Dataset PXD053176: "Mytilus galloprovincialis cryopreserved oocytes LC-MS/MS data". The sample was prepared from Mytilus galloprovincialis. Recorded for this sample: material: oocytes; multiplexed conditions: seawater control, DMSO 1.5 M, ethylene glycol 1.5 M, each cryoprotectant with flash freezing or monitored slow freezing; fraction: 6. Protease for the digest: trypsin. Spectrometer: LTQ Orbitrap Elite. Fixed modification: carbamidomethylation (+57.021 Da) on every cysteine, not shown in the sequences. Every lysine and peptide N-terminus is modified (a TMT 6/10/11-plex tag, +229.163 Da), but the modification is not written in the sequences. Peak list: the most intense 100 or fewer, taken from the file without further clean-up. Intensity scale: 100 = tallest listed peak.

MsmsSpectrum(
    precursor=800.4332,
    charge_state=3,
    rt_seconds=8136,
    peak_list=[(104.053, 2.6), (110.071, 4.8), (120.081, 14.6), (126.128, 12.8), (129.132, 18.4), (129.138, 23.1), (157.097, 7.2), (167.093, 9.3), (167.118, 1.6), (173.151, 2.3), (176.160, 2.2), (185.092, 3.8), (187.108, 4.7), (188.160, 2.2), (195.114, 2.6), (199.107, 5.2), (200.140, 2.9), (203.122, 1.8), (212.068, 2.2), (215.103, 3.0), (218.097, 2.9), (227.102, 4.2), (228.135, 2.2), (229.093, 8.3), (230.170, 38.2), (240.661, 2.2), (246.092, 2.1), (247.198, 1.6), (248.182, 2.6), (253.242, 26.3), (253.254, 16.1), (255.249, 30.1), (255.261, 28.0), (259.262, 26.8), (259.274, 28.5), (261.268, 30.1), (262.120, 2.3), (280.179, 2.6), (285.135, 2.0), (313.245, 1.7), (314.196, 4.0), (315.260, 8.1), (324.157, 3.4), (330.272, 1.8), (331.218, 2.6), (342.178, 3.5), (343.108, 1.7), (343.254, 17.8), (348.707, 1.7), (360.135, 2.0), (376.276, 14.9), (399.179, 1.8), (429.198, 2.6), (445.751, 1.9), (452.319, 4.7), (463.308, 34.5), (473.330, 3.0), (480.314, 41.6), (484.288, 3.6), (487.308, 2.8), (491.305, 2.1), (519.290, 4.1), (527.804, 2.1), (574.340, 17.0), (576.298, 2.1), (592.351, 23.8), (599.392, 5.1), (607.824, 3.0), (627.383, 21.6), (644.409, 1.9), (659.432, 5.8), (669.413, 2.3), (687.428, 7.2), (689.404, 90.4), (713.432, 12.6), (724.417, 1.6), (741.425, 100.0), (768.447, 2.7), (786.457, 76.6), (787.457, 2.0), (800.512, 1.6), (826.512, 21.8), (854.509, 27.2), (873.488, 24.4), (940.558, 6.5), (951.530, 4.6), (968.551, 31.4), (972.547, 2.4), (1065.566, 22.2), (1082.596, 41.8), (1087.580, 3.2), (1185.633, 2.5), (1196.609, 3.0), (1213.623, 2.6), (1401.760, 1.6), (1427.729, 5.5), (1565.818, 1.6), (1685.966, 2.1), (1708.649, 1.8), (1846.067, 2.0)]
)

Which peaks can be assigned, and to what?
376.276 y1, 463.308 y2, 592.351 y3, 689.404 y4, 786.457 y5, 873.488 y6, 1087.580 y8, 343.254 b1, 480.314 b2, 240.661 b2^2, 627.383 b3, 314.196 b3^2, 741.425 b4, 854.509 b5, 968.551 b6, 1082.596 b7, 1427.729 b10, 574.340 y3-H2O, 768.447 y5-H2O, 951.530 b6-NH3, 1065.566 b7-NH3, 1196.609 b8-NH3, 315.260 a1, 452.319 a2, 599.392 a3, 713.432 a4, 826.512 a5, 940.558 a6, 157.097 internal SP-CO, 167.118 internal PP-CO, 185.092 internal SP, 187.108 internal VS, 195.114 internal PP, 199.107 internal PE-CO, 200.140 internal NI-CO, 215.103 internal VD, 218.097 internal NM-CO, 227.102 internal PE, 228.135 internal NI, 229.093 internal NN, 246.092 internal NM, 262.120 internal FN, 285.135 internal HF, 324.157 internal PPE, 342.178 internal NIN, 360.135 internal NNM, 399.179 internal HFN, 104.053 imm. M, 110.071 imm. H, 120.081 imm. F, 230.170 intact tag, 126.128 tag reporter, 129.132 tag reporter, 129.138 tag reporter, 787.457 y5 M+1

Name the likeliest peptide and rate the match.
LHFNINNMVDVSPPESK
Match probability: 99%
Not ruled out: none in contention

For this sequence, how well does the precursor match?
Since the calculated m/z is 800.4313, the error works out to +2.4 ppm.

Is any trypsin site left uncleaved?
Zero.